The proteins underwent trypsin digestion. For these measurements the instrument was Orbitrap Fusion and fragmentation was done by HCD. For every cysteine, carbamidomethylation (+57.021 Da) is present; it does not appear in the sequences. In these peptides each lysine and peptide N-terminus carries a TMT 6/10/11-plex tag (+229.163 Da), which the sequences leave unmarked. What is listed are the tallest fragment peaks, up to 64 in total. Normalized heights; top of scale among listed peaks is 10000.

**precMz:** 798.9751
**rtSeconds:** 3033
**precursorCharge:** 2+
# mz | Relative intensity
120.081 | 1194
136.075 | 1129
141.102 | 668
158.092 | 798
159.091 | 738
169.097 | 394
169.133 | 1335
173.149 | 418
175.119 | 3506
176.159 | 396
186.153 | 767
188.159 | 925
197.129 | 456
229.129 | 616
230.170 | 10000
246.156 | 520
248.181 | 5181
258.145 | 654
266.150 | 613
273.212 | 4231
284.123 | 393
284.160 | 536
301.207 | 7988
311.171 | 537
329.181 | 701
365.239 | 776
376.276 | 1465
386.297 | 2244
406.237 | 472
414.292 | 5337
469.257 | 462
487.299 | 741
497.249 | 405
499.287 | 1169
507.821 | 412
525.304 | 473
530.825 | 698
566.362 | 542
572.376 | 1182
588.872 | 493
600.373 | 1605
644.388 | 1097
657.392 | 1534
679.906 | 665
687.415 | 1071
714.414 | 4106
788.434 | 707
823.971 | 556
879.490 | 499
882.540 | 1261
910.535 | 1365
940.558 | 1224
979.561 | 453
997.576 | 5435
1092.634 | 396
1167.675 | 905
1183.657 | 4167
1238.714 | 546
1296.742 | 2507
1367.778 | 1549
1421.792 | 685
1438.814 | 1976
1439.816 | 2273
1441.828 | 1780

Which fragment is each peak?
175.119	y1 +R
246.156	y2 +A
487.299	y5 +GAI
687.415	y7 +SL
940.558	y10 +GPV
1183.657	y12 +WG
1296.742	y13 +L
301.207	b1 +A
414.292	b2 +L
600.373	b3 +W
657.392	b4 +G
714.414	b5 +G
910.535	b7 +PV
997.576	b8 +S
1167.675	b10 +LG
1238.714	b11 +A
158.092	y1-NH3
229.129	y2-NH3
979.561	b8-H2O
1092.634	b9-H2O
273.212	a1
386.297	a2
572.376	a3
882.540	a7
169.133	internal-PV-CO
197.129	internal-PV
258.145	internal-SLG
266.150	internal-PVS-H2O
284.160	internal-PVS
311.171	internal-GGPV
329.181	internal-SLGA
525.304	internal-PVSLGA
159.091	imm W
230.170	tag ion

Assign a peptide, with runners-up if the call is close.
ALWGGPVSLGAIAR, probability 0.99

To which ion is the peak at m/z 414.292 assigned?
Identity of m/z 414.292: b2 - the first 2 residues (AL), charge 1+.

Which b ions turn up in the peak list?
b1, b2, b3, b4, b5, b7, b8, b10 and b11.

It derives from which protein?
Pecanex-like protein (Pcnx3, D3ZSQ1), residues 1812 to 1825; the same sequence is also encoded elsewhere (other genes: 1).